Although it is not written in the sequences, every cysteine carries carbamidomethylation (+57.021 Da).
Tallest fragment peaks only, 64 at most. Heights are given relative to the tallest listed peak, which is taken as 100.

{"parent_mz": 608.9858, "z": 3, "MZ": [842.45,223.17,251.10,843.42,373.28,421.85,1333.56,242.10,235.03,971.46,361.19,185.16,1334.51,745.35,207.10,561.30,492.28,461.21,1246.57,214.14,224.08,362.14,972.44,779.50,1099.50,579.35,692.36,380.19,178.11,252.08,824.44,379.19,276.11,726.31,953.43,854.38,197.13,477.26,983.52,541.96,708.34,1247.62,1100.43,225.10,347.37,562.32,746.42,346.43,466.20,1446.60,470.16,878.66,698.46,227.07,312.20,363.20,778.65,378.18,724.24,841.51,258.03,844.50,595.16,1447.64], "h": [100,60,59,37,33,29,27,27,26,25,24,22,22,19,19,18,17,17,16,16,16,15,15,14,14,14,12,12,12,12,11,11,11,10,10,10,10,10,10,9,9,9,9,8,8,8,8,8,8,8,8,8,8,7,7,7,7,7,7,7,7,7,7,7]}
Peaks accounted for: 185.16: y1 | 223.17: a2 | 251.10: b2 | 361.19: b3-H2O | 373.28: y5++ | 379.19: b3 | 421.85: y6++ | 461.21: y3 | 492.28: b4 | 561.30: b5-H2O | 562.32: b5-H2O 13C | 579.35: b5 | 708.34: b6-H2O | 724.24: y11++ | 726.31: b6 | 745.35: y5 | 746.42: y5 13C | 824.44: y6-H2O | 842.45: y6 | 843.42: y6 13C | 854.38: b7 | 953.43: y7-H2O | 971.46: y7 | 972.44: y7 13C | 983.52: b8 | 1099.50: y8 | 1100.43: y8 13C | 1246.57: y9 | 1247.62: y9 13C | 1333.56: y10 | 1334.51: y10 13C | 1446.60: y11 | 1447.64: y11 13C
ID: HLQLSFQEPHFYLR(+10) [99%]
Mods: a heavy SILAC label on R14
Chemical formula: C80[13C]6H123N19[15N]4O21
Precursor mass error: +0.5 ppm
Share of listed intensity explained: 67%
Bond coverage: 10 of 13
Species: Homo sapiens
Measured neutral mass: 1823.936 Da
Order taken from the database: H1-L2, H10-F11, Y12-L13

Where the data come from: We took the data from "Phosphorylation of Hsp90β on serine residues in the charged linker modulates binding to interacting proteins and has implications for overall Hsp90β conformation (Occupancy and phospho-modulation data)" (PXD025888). Sample origin: Homo sapiens. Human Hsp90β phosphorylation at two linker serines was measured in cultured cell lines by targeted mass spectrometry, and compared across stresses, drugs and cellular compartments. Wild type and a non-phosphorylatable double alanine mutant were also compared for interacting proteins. Source instrument: Orbitrap Fusion. MS2 resolution: low (0.5 m/z tolerance).